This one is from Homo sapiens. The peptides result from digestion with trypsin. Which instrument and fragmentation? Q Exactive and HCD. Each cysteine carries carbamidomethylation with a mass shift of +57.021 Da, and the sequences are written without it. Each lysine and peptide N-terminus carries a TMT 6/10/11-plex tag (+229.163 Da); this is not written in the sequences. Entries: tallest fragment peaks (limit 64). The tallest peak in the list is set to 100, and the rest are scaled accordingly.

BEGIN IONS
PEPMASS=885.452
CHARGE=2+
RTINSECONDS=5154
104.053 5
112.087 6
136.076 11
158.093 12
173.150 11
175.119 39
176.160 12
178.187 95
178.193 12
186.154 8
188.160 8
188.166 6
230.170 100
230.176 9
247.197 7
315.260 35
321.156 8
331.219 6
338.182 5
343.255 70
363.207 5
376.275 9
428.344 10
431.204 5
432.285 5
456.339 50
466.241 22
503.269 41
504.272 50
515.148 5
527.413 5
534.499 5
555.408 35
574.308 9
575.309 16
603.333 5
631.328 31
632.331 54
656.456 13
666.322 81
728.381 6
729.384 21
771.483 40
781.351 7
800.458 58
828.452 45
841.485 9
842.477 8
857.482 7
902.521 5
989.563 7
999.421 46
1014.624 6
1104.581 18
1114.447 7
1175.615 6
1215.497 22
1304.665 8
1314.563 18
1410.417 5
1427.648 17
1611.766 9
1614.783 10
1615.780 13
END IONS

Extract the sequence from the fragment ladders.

Precursor m/z 885.452, charge 2+, neutral mass 1768.889 Da.

y series from the C-terminal end, starting value H2O + H+ (19.018):
y1 175.119: +156.101 = R
y2 338.182: +163.063 = Y
y3 466.241: +128.059 = Q
y5 666.322: +200.081 = tentatively A + E, order unknown
y6 781.351: +115.029 = D
y8 999.421: +218.070 = tentatively A + M(+15.99), or M + S, order unknown
y9 1114.447: +115.026 = D
y10 1215.497: +101.050 = T
y11 1314.563: +99.066 = V
y12 1427.648: +113.085 = L/I
Step from the last y ion to MH+: 342.25 = L/I with the terminal +229.16

Beginning at a proton (1.007), read the b ions from the N-terminus:
b1 343.255: +342.248 = L/I with the terminal +229.16
b2 456.339: +113.084 = L/I
b3 555.408: +99.069 = V
b4 656.456: +101.048 = T
b5 771.483: +115.027 = D
b6 902.521: +131.038 = M
b7 989.563: +87.042 = S
b8 1104.581: +115.018 = D
b9 1175.615: +71.034 = A
b10 1304.665: +129.050 = E
Going from the last b ion to the whole peptide (MH+ minus water): 447.22 = residues not identified by this step

The assignment is LLVTDMSDAEQYR, and calculation gives its mass as 1768.887 Da. The ladders do not distinguish L from I.

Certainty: 99%
Annotated peaks: 175.119 -> y1, 338.182 -> y2, 466.241 -> y3, 666.322 -> y5, 781.351 -> y6, 999.421 -> y8, 1114.447 -> y9, 1215.497 -> y10, 1314.563 -> y11, 1427.648 -> y12, 343.255 -> b1, 456.339 -> b2, 555.408 -> b3, 656.456 -> b4, 771.483 -> b5, 902.521 -> b6, 989.563 -> b7, 1104.581 -> b8, 1175.615 -> b9, 1304.665 -> b10, 158.093 -> y1-NH3, 321.156 -> y2-NH3, 315.260 -> a1, 428.344 -> a2, 527.413 -> a3, 104.053 -> immonium M, 112.087 -> immonium R-NH3, 136.076 -> immonium Y, 230.170 -> tag ion